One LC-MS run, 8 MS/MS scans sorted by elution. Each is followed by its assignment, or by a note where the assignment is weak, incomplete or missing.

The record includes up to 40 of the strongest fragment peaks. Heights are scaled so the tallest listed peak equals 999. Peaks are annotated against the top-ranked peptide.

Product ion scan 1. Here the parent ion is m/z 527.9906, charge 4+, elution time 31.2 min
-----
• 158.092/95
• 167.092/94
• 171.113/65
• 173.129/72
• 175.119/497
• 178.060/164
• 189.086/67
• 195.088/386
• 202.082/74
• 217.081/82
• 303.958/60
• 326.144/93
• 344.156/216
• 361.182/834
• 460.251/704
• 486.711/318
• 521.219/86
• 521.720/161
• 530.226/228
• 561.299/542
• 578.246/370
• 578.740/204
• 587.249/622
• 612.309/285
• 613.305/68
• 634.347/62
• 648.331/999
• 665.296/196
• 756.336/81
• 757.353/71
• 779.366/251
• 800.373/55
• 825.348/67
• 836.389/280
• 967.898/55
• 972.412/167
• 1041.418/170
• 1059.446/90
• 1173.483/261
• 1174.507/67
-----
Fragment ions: 175.119 is y1 | 361.182 is y3 | 460.251 is y4 | 561.299 is y5 | 648.331 is y6 | 779.366 is y7 | 836.389 is y8 | 195.088 is b2 | 756.336 is b6 | 972.412 is b8 | 486.711 is b8^2 | 1059.446 is b9 | 530.226 is b9^2 | 1173.483 is b10 | 587.249 is b10^2 | 665.296 is b12^2 | 158.092 is y1-NH3 | 344.156 is y3-NH3 | 521.219 is b9-H2O^2 | 578.246 is b10-H2O^2 | 578.740 is b10-NH3^2 | 167.092 is a2 | 189.086 is internal ST | 202.082 is internal SN | 217.081 is internal ES | 521.720 is b9-H2O^2 M+1
Candidate peptides:
* GHFREESESNVGMSTVGER isolated at M+1: near certain, 99%
Mods: none
Calculated monoisotopic mass: 2106.9389 Da
Protein: Secretogranin-1 (CHGB, A0ABI7X7Z4)
Position in protein: 302-320
Organism: Felis catus

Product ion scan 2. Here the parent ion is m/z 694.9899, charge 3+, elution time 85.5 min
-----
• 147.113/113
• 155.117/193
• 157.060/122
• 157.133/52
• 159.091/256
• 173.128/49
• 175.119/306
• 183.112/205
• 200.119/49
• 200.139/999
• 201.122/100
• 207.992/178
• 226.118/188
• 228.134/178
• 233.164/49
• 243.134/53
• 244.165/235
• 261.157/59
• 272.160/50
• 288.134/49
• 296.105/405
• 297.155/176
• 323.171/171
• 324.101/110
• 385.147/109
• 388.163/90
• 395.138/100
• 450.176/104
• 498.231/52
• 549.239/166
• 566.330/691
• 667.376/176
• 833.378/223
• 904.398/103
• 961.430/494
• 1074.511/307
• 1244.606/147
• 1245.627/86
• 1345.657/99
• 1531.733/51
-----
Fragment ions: 175.119 is y1 | 288.134 is b3 | 904.398 is b9 | 961.430 is b10 | 1074.511 is b11
Candidate peptides:
* MGVRAAC[+57.0215]ASGLARGGSDC[+57.0215]ER isolated at M+2: likely, 75%
* something unlisted: long shot, 25%

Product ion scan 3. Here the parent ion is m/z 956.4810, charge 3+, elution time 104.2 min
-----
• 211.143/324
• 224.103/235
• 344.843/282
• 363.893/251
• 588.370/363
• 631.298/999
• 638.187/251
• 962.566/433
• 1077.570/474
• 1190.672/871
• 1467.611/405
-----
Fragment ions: 588.370 is y6 | 962.566 is y9 | 1190.672 is y11 | 631.298 is b6 | 211.143 is internal PI
Candidate peptides:
* KQDSTAPSSTSSSSDPILDFNISLAVAK isolated at M+1: toss-up, 55%
* something unlisted: toss-up, 45%

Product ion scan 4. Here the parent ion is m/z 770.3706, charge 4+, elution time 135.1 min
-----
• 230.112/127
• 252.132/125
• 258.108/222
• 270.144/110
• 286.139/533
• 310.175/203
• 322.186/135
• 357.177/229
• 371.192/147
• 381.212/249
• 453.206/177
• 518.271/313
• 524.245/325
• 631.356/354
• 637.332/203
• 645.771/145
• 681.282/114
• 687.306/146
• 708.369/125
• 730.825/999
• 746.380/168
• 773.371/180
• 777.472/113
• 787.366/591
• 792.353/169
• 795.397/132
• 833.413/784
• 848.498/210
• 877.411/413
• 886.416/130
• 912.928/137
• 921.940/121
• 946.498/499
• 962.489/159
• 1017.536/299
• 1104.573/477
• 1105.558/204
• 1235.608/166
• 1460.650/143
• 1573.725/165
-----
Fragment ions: no ion series assigned
Candidate peptides: none found

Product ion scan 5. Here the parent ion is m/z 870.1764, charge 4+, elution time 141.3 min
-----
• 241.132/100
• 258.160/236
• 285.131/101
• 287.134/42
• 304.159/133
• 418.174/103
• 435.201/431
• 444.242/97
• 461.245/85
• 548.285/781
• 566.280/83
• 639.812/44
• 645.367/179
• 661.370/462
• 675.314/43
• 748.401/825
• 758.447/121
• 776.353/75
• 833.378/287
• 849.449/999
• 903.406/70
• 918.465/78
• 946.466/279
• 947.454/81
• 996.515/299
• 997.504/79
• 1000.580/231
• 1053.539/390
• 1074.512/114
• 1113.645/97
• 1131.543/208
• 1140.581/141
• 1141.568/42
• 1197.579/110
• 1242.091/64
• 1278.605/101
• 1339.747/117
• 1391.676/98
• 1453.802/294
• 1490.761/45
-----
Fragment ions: 304.159 is y2 | 435.201 is y3 | 548.285 is y4 | 661.370 is y5 | 748.401 is y6 | 849.449 is y7 | 996.515 is y8 | 1053.539 is y9 | 1140.581 is y10 | 1197.579 is y11 | 444.242 is b4 | 675.314 is b6 | 776.353 is b7 | 833.378 is b8 | 946.466 is b9 | 1074.512 is b10 | 1131.543 is b11 | 566.280 is b11^2 | 1278.605 is b12 | 639.812 is b12^2 | 1391.676 is b13 | 1490.761 is b14 | 287.134 is y2-NH3 | 418.174 is y3-NH3 | 918.465 is a9 | 285.131 is internal FH
Candidate peptides:
* KLSDQCTGLQGFLVFHSFGGGTGSGFTSLLMER: near certain, 99%
Mods: none
Calculated monoisotopic mass: 3476.6857 Da
Mass error: -2.6 ppm
Protein: Tubulin alpha chain (TUBA4A, A0ABI8A487)
Position in protein: 135-167
Organism: Felis catus

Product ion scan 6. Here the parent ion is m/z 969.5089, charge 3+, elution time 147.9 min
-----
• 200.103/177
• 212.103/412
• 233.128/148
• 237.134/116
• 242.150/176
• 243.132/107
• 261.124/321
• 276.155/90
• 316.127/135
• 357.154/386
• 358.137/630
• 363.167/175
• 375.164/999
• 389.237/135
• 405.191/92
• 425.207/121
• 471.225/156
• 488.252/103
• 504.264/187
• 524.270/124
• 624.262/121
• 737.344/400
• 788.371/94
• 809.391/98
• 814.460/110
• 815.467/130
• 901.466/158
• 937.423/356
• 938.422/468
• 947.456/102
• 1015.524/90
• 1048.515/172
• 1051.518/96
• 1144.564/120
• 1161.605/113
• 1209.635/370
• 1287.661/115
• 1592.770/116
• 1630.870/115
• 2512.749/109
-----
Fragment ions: 276.155 is y2 | 389.237 is y3 | 504.264 is y4 | 947.456 is y8 | 1048.515 is y9 | 1161.605 is y10 | 1630.870 is y14 | 1209.635 is y21^2 | 212.103 is b2 | 375.164 is b3 | 488.252 is b4 | 1144.564 is y10-NH3 | 357.154 is b3-H2O | 358.137 is b3-NH3 | 471.225 is b4-NH3 | 233.128 is internal PY-CO | 243.132 is internal EI | 261.124 is internal PY | 524.270 is internal PPETV
Candidate peptides:
* NPYLPPETVTYLKDILTSNEIDIEK isolated at M+1: very likely, 90%
Mods: none
Calculated monoisotopic mass: 2904.5008 Da
Protein: Apolipoprotein D (CREG1, A0ABI7X9G9)
Position in protein: 245-269
Organism: Felis catus

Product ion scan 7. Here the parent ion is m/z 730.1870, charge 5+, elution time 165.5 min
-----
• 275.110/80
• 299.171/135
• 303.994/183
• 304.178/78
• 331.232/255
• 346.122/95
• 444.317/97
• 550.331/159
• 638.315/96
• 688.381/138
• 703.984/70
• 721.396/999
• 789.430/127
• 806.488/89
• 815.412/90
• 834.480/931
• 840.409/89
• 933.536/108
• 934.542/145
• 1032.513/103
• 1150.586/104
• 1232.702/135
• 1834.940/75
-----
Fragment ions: 331.232 is y3 | 444.317 is y4 | 688.381 is y6 | 789.430 is y7 | 1032.513 is y9 | 550.331 is b5 | 304.178 is b6^2 | 721.396 is b8 | 834.480 is b9 | 1150.586 is b13 | 806.488 is a9 | 299.171 is internal AQV | 346.122 is internal TED
Candidate peptides:
* HVTVIGGGLMGAGIAQVAAATGHTVMLVDQTEDILAK isolated at M+2: likely, 80%
* HVTVIGGGLMGAGIAQ[+0.9840]VAAATGHTVMLVDQTEDILAK isolated at M+1: long shot, 10%
The extra dalton could be deamidation or an isotope peak.
Protein: 3-hydroxyacyl-CoA dehydrogenase (HADH, A0ABI7YC58)
Position in protein: 29-65
Organism: Felis catus

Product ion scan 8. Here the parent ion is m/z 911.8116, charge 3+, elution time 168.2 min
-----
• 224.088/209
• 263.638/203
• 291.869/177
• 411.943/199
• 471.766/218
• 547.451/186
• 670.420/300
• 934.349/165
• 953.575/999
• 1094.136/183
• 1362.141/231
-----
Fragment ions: 670.420 is y6 | 953.575 is y9
Candidate peptides:
* FLAWNFEALTQAEAWPSVPTALLR isolated at M+2: toss-up, 45%
* FLAWN[+0.9840]FEALTQAEAWPSVPTALLR isolated at M+1: long shot, 10%
* something unlisted: toss-up, 45%
The extra dalton could be deamidation or an isotope peak.

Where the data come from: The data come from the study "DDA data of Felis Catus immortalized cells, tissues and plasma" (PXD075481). Sample: Felis catus. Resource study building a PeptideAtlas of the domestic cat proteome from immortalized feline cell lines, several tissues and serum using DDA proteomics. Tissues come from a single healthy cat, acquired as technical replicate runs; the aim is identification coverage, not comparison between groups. Tissue homogenized in 8 M urea, reduced (TCEP), alkylated (iodoacetamide), trypsin digested, C18 cleaned; nanoLC DDA on Q Exactive HF, mostly 4 h gradients, three replicate runs per tissue. Experimental condition: material: brain tissue; health: healthy. The digesting enzyme was trypsin. MS2 spectra: HCD, acquired on Q Exactive HF.